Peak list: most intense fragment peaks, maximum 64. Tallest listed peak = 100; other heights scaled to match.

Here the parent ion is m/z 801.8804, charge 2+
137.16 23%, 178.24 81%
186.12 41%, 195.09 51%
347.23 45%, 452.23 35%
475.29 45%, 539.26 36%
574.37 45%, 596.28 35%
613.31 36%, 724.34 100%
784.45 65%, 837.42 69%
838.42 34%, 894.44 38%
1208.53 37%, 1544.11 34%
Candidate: GSHGLSGQIGNEANVY, 90%
Chemical formula: C67H103N21O25
Theoretical neutral mass: 1601.7434 Da
Mass error: +1.8 ppm
Explained intensity: 37%
From protein: C-phycocyanin alpha chain (cpcA, Q1XDA9)
Observed mass: 1601.746 Da
Order taken from the database: G1-L5, N11-Y16
Ions assigned:
137.16 23% <none>, 178.24 81% <none>
186.12 41% <none>, 195.09 51% <none>
347.23 45% <none>, 452.23 35% <b5>
475.29 45% <none>, 539.26 36% <b6>
574.37 45% <none>, 596.28 35% <b7>
613.31 36% <none>, 724.34 100% <b8>
784.45 65% <none>, 837.42 69% <b9>
838.42 34% <none>, 894.44 38% <b10>
1208.53 37% <none>, 1544.11 34% <none>

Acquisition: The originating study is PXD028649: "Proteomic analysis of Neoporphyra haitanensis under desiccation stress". The sample derives from Pyropia haitanensis. Experimental condition: material: thalli; treatment: desiccation to 5% relative water content. The protease here was trypsin. Measured on Orbitrap Fusion Lumos (HCD).